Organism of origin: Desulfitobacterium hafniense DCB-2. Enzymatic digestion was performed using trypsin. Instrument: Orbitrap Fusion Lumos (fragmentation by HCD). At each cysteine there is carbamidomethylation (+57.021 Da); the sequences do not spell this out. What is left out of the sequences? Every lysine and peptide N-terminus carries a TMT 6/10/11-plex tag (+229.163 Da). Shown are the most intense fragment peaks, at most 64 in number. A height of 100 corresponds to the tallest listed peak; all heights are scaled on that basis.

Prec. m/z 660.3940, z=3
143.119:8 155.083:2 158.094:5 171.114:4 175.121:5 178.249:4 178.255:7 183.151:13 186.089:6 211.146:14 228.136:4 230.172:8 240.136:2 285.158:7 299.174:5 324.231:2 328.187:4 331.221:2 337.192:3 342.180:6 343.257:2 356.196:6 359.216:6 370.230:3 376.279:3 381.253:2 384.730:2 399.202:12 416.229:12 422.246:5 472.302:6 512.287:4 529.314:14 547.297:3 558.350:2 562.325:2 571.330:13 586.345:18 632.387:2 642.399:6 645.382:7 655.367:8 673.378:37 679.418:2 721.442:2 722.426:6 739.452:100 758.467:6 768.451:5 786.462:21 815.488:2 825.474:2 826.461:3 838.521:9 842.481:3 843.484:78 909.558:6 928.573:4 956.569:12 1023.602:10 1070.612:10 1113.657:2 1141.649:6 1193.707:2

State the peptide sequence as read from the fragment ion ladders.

In neutral form, the 3+ precursor at m/z 660.3940 has a mass of 1978.160 Da.

The y-ion series, read from the C-terminus, with a start of 19.018 (water plus a proton):
y1 175.121: +156.103 = R
y? 416.229: +241.108 = unidentified residues
y? 529.314: +113.085 = L/I
y? 642.399: +113.085 = L/I
y? 739.452: +97.053 = P
y? 838.521: +99.069 = V
y? 909.558: +71.037 = A
y? 1023.602: +114.044 = N
y? 1193.707: +170.105 = possibly A + V, or G + L/I (order not shown)
Spacing between the final y ion and MH+: 785.46 = unidentified residues

b ladder, read from the N-terminal end, beginning with a proton (1.007):
b1 359.216: +358.209 = E with the terminal +229.16
b2 472.302: +113.086 = L/I
b3 586.345: +114.043 = N
b4 673.378: +87.033 = S
b5 786.462: +113.084 = L/I
b6 843.484: +57.022 = G
b7 956.569: +113.085 = L/I
b8 1070.612: +114.043 = N
b9 1141.649: +71.037 = A

These steps get as far as ELNSLGLNAVPLL[241.108]R, leaving the gaps open. Each L may be isoleucine.

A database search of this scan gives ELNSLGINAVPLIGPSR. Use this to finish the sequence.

241.108: GPS, 241.106 by calculation
Calculated mass 1978.141 Da; observed 1978.160 Da.

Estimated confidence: confident
Annotated peaks:
y1: 175.12
y4: 416.23
y5: 529.31
y6: 642.40
y7: 739.45
y7++: 370.23
y8: 838.52
y9: 909.56
y10: 1023.60
y12: 1193.71
b1: 359.22
b2: 472.30
b3: 586.35
b4: 673.38
b5: 786.46
b6: 843.48
b7: 956.57
b8: 1070.61
b9: 1141.65
y1-NH3: 158.09
y3-NH3: 342.18
y4-NH3: 399.20
y5-NH3: 512.29
y7-H2O: 721.44
y7-NH3: 722.43
y13-NH3++: 645.38
b4-H2O: 655.37
b5-H2O: 768.45
b6-H2O: 825.47
b6-NH3: 826.46
a1: 331.22
a3: 558.35
a5: 758.47
a6: 815.49
a7: 928.57
a9: 1113.66
internal LG-CO: 143.12
internal GP: 155.08
internal LG: 171.11
internal PL-CO: 183.15
internal NA: 186.09
internal PL: 211.15
internal LN: 228.14
internal GIN: 285.16
internal INA: 299.17
internal PLI: 324.23
internal GINA: 356.20
internal AVPL: 381.25
cleaved tag: 230.17